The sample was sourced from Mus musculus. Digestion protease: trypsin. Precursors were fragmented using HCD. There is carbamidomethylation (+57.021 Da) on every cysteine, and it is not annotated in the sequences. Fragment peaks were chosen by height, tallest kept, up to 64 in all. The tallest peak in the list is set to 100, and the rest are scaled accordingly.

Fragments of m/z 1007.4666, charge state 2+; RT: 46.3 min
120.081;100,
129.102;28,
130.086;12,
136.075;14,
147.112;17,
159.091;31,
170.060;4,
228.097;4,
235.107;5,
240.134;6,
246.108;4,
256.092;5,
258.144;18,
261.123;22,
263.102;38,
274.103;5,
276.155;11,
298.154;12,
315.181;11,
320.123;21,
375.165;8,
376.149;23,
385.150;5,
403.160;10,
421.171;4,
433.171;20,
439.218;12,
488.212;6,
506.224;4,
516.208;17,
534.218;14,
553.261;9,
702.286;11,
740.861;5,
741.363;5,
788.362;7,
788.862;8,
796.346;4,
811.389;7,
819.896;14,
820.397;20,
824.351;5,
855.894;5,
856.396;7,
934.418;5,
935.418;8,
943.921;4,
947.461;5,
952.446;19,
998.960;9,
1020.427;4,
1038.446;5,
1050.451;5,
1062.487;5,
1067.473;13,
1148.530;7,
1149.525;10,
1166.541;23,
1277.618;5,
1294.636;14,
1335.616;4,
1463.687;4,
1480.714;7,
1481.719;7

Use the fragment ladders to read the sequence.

Given a precursor m/z of 1007.4666 and a charge of 2+, the neutral mass equals 2012.919 Da.

y series | from C-terminus | start H2O + H+ (19.018):
y1 147.112: +128.094 = K
y2 276.155: +129.043 = E
y3 439.218: +163.063 = Y
y4 553.261: +114.043 = N
y6 796.346: +243.085 = a gap consistent with D + Q, or E + N, or G + W
y7 952.446: +156.100 = R
y8 1067.473: +115.027 = D
y9 1166.541: +99.068 = V
y10 1294.636: +128.095 = K
y11 1480.714: +186.078 = W
Last y ion to MH+: 533.21 = a stretch of undetermined residues

b ladder as read from the N-terminus, with a proton (1.007) as the base:
b2 261.123: +260.116 = a gap consistent with L/I + M(+15.99), or P + Y
b3 376.149: +115.026 = D
b4 433.171: +57.022 = G
b5 534.218: +101.047 = T
b? 947.461: +413.243 = a stretch of undetermined residues
b? 1062.487: +115.026 = D

The steps fix [260.116]DGTWKVDR[243.085]NYEK, where a mass stands for residues that they leave open.

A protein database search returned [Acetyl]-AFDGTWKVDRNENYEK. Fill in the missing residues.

260.116 = [Acetyl]-AF (calculated 260.116)
243.085 = NE (calculated 243.086)
Calculated mass 2012.923 Da; observed 2012.919 Da.

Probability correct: 99%
Peak labels: 120.081 -> immonium F, 129.102 -> y1-H2O, 130.086 -> y1-NH3, 136.075 -> immonium Y, 147.112 -> y1, 159.091 -> immonium W, 235.107 -> int. FD-CO, 256.092 -> int. DGT-H2O, 258.144 -> y2-H2O, 261.123 -> b2, 263.102 -> int. FD, 274.103 -> int. DGT, 276.155 -> y2, 315.181 -> int. WK, 320.123 -> int. FDG, 376.149 -> b3, 421.171 -> int. FDGT, 433.171 -> b4, 439.218 -> y3, 506.224 -> a5, 516.208 -> b5-H2O, 534.218 -> b5, 553.261 -> y4, 702.286 -> b6-H2O, 740.861 -> y11^2, 741.363 -> y11^2 M+1, 788.362 -> b13^2, 788.862 -> b13^2 M+1, 796.346 -> y6, 811.389 -> y13-NH3^2, 819.896 -> y13^2, 820.397 -> y13^2 M+1, 934.418 -> b15^2, 935.418 -> y7-NH3, 947.461 -> b8, 952.446 -> y7, 998.960 -> p-NH3^2, 1050.451 -> y8-NH3, 1062.487 -> b9, 1067.473 -> y8, 1148.530 -> y9-H2O, 1149.525 -> y9-NH3, 1166.541 -> y9, 1277.618 -> y10-NH3, 1294.636 -> y10, 1463.687 -> y11-NH3, 1480.714 -> y11, 1481.719 -> y11 M+1